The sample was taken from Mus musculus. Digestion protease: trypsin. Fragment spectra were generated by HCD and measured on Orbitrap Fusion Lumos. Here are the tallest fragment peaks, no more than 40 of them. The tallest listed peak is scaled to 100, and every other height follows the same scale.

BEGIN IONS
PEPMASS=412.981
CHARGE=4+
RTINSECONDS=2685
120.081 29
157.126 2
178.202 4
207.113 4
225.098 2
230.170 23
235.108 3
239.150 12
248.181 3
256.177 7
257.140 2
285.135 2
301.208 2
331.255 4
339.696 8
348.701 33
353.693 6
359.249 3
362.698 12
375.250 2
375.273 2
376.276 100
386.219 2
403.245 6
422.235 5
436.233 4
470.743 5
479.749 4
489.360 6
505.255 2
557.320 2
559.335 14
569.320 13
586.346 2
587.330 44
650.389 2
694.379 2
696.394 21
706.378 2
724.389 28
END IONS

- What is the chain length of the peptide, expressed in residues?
  It has 12 residues.

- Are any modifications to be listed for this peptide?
  Yes, it bears a TMT 6/10/11-plex tag on K12.

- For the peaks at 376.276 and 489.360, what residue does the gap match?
  Gap 113.084: leucine or isoleucine (L/I), residue mass 113.084.

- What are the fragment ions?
  120.081 b2-NH3++ | 207.113 int. FS-CO | 225.098 int. SH | 230.170 tag ion | 235.108 int. FS | 239.150 b2-NH3+ | 256.177 b2+ | 257.140 int. HF-CO | 285.135 int. HF | 353.693 b6-H2O++ | 359.249 y1-NH3+ | 362.698 b6++ | 375.250 a3+ | 376.276 y1+ | 386.219 b3-NH3+ | 403.245 b3+ | 436.233 b7++ | 470.743 b8-H2O++ | 479.749 b8++ | 489.360 y2+ | 559.335 a5+ | 569.320 b5-H2O+ | 587.330 b5+ | 696.394 a6+ | 706.378 b6-H2O+ | 724.389 b6+

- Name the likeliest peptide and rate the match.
  VRFPSHFSSDLK[TMT6plex]
Confidence in the match: 99%

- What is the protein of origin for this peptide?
  cAMP-dependent protein kinase catalytic subunit alpha (Prkaca, P05132), residues 256 to 267 (shared; other genes: 1).